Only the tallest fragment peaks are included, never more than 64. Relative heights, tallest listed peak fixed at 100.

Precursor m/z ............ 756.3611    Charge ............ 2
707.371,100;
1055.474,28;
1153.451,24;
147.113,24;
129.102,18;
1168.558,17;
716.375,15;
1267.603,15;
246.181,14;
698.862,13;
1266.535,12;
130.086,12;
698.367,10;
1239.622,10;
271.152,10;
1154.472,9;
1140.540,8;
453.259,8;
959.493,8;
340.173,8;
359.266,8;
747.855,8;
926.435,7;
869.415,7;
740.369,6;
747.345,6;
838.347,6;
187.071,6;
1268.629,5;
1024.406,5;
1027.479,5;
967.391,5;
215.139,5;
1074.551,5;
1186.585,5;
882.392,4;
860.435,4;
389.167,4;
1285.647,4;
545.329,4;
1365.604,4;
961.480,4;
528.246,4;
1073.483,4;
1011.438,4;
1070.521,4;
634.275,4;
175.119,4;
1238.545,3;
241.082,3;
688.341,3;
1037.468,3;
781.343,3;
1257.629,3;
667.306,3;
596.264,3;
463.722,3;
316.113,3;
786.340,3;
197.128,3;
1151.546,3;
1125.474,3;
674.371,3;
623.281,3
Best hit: RNS[+79.9663]LTGEEGELVK
ID confidence: confident
Mods: phosphorylation on S3 | Chemical formula: C59H103N18O26P | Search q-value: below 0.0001
Peak identities:
mz,ion
129.10,y1-H2O
130.09,y1-NH3
147.11,y1
187.07,internal GE
197.13,internal LT-H2O
215.14,internal LT
246.18,y2
271.15,b2
316.11,internal GEE
340.17,b3-H3PO4
359.27,y3
453.26,b4-H3PO4
463.72,b9-H3PO4 2+
528.25,b10-H3PO4 2+
545.33,y5
634.28,b5-H2O
674.37,y6
707.37,precursor-H3PO4 2+
740.37,b7-H3PO4
838.35,b7
860.44,y8
869.42,b8-H3PO4
926.44,b9-H3PO4
961.48,y9
967.39,b8
1024.41,b9
1055.47,b10-H3PO4
1153.45,b10
1168.56,b11-H3PO4
1238.55,a11
1257.63,y12-H3PO4
1266.54,b11
1365.60,b12

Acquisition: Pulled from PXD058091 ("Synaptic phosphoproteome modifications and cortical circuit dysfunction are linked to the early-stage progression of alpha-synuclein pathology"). Sample from Mus musculus. Conditions of this sample: strain: C57; material: sensorimotor cortex homogenate; treatment: monomeric alpha-synuclein (control); time: 3 months post-injection; extract: phosphopeptide enrichment (PolyMAC). The protease here was trypsin. Fragmentation by HCD; spectra measured on Orbitrap Fusion Lumos.